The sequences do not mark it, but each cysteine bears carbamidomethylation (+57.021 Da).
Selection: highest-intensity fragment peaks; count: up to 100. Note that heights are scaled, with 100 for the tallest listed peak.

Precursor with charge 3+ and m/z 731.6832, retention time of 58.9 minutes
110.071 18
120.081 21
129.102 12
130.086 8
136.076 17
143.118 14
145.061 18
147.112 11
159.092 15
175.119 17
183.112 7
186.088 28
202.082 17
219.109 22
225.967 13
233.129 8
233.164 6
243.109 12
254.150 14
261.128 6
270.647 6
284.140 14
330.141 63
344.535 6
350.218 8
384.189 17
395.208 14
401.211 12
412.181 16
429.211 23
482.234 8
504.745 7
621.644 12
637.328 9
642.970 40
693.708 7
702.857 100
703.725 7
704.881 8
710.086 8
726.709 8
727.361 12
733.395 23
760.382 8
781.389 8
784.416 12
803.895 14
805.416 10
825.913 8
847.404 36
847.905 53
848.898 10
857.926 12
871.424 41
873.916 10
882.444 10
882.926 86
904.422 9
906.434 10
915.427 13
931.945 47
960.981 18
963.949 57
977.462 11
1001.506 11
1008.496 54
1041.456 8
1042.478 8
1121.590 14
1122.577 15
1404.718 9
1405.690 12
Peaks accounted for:
| m/z | ion |
|---|---|
| 175.12 | y1 |
| 395.21 | y3 |
| 637.33 | y5 |
| 871.42 | y7 |
| 1008.50 | y8 |
| 504.75 | y8(2+) |
| 1121.59 | y9 |
| 1404.72 | y11 |
| 702.86 | y11(2+) |
| 760.38 | y12(2+) |
| 803.90 | y13(2+) |
| 847.40 | y14(2+) |
| 882.93 | y15(2+) |
| 145.06 | b2 |
| 202.08 | b3 |
| 330.14 | b4 |
| 429.21 | b5 |
| 384.19 | y6-NH3(2+) |
| 873.92 | y15-H2O(2+) |
| 412.18 | b5-NH3 |
| 482.23 | b6-H2O |
| 186.09 | int GQ |
| 243.11 | int GGQ |
| 284.14 | int PW |
| 110.07 | imm H |
| 120.08 | imm F |
| 136.08 | imm Y |
| 159.09 | imm W |
| 847.91 | y14(2+) iso1 |
Matches: {"SGGQVASSDPWLHSFLEGYR": "firm"}
Modified residues: none
Chemical formula: C98H141N27O31
Theoretical neutral mass: 2192.0287 Da
Bond coverage: 14 of 19
Stretches of unproven order: S1-G2, P10-W11, S14-F15, L16-E17, G18-Y19

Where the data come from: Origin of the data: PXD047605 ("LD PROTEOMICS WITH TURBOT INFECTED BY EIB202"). Sampled organism(s): Scophthalmus maximus. The peptides result from digestion with trypsin. Setup: Q Exactive HF, HCD.